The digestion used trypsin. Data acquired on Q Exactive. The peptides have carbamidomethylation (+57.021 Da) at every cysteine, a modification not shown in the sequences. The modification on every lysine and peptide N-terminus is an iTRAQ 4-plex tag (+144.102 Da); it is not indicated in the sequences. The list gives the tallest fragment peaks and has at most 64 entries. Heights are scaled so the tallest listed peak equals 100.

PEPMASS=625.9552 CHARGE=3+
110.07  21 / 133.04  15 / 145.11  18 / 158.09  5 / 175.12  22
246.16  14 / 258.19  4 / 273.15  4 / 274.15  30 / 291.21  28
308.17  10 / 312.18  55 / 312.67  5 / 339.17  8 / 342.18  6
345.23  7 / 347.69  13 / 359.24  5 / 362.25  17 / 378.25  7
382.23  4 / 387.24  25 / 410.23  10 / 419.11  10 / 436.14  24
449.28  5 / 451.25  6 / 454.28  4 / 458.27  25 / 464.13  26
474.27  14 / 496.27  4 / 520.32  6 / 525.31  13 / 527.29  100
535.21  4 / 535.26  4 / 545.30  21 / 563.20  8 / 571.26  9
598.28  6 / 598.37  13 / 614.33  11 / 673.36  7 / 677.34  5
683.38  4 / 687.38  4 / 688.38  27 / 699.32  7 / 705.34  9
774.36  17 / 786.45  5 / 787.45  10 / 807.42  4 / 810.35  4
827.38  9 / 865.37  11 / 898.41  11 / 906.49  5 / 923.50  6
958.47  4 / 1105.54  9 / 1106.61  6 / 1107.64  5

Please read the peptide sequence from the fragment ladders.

In neutral form, the 3+ precursor at m/z 625.9552 has a mass of 1874.844 Da.

y ladder from the C-terminus, baseline water + proton = 19.018:
y1 175.12: +156.10 = R
y2 312.18: +137.06 = H
y? 571.26: +259.08 = a gap, perhaps C(+57.02) + V, or M + Q
y? 699.32: +128.06 = Q
y? 827.38: +128.06 = Q
y? 898.41: +71.03 = A
Going from the last y ion to the whole peptide (MH+): 977.44 = a stretch that the mass alone does not identify

The b series goes from the N-terminus, and its starting value is a proton (1.007):
b1 258.19: +257.18 = L/I with the terminal +144.10
b2 345.23: +87.04 = S
b3 474.27: +129.04 = E
b4 545.30: +71.03 = A
b5 705.34: +160.04 = C(+57.02)
b6 865.37: +160.03 = C(+57.02)

Given the precursor mass, the b ion at 865.37 and the y ion at 898.41 break bonds that are 113.08 apart: L/I

Combined: LSEACCLAQQ<gap 259.08>HR. These steps give only the mass of each gap. L stands for leucine or isoleucine, which have the same mass.

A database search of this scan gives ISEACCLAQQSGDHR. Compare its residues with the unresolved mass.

259.08 Da is SGD, whose residues add up to 259.080.
Its calculated mass is 1874.849 Da, and the precursor gives 1874.844.

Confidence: confident
Identified fragments: 110.07 (imm. H), 133.04 (imm. C(cam)), 145.11 (intact tag), 158.09 (y1-NH3+), 175.12 (y1+), 258.19 (b1+), 312.18 (y2+), 345.23 (b2+), 474.27 (b3+), 527.29 (b4-H2O+), 545.30 (b4+), 571.26 (y5+), 677.34 (a5+), 699.32 (y6+), 705.34 (b5+), 810.35 (y7-NH3+), 827.38 (y7+), 865.37 (b6+), 898.41 (y8+)